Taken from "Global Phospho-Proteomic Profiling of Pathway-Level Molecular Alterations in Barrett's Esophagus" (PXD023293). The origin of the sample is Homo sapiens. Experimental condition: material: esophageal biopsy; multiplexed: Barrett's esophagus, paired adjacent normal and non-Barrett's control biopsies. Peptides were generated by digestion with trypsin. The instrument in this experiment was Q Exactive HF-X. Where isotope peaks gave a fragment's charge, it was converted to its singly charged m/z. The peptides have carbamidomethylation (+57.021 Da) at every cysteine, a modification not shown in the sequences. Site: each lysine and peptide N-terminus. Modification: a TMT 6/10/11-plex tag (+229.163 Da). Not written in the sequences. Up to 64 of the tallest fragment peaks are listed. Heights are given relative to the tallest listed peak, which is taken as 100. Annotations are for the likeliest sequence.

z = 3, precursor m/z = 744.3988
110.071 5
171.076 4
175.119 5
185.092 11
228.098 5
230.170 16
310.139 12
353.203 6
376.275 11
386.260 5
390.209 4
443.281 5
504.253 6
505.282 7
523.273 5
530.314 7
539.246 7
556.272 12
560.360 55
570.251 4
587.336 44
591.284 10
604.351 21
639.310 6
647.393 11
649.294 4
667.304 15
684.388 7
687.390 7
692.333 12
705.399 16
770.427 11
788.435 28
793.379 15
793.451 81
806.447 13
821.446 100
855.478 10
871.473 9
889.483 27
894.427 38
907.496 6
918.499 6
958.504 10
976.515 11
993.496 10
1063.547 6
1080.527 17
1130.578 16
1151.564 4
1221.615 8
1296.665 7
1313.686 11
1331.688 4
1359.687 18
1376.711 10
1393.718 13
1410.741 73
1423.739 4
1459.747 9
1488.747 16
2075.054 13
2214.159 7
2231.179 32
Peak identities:
- y1 +K, 376.275
- y3 +PS, 560.360
- y4 +S, 647.393
- y10, 1313.686
- y11 +P, 1410.741
- b2 +GV, 386.260
- b3 +G, 443.281
- b4 +S, 530.314
- b5 +G, 587.336
- b6 +P, 684.388
- b7 +H, 821.446
- b8 +P, 918.499
- b10 +PD, 1130.578
- b12 +TQ, 1359.687
- y6-NH3, 855.478
- y10-NH3, 1296.665
- y11-NH3, 1393.718
- a7, 793.451
- a12, 1331.688
- p, 2231.179
- int. PS, 185.092
- int. PPD, 310.139
- int. PPDTQ, 539.246
- int. PDTQQ, 570.251
- int. PPDTQQ, 667.304
- imm H, 110.071
- cleaved tag, 230.170
Proposed peptide: GVGSGPHPPDTQQPSPSK
Confidence: 99%
PTMs: only the fixed ones | Formula: C91[13C]8H157N25[15N]2O31 | Calculated monoisotopic mass: 2230.1748 Da | Mass error: -0.1 ppm | Bonds covered: 12 of 17 | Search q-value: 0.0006 | Organism: Homo sapiens